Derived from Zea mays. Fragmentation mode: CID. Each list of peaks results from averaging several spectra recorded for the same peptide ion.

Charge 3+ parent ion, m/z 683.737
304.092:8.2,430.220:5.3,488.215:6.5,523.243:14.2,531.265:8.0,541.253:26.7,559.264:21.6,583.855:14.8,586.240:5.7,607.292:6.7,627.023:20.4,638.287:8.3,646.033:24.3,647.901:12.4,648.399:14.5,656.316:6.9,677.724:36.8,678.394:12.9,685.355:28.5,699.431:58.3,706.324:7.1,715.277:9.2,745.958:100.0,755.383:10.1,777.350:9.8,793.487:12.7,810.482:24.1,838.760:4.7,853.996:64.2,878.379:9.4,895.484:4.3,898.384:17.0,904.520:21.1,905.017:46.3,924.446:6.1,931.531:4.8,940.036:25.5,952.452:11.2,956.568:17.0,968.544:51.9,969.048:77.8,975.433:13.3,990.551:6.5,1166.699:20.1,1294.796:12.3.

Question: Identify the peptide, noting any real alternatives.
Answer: LGATSEPVKPLEKPSVGLVK
Conf.: high, 99%

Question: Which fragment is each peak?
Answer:
ion	m/z
y7	699.43
y9 +EK	956.57
y11 +PL	1166.70
y11(2+)	583.86
y12 +K	1294.80
y12(2+)	647.90
y14(2+) +PV	745.96
y15(2+) +E	810.48
y16(2+) +S	854.00
y17(2+) +T	904.52
y18(2+) +A	940.04
y18(3+)	627.02
y19(2+) +G	968.54
y19(3+)	646.03
b5	430.22
b6 +E	559.26
b7 +P	656.32
b8 +V	755.38
y18-17(2+)	931.53
b6-18	541.25
a6	531.27
parent-18(3+)	677.72
y12(2+) M+1	648.40
y19(2+) M+1	969.05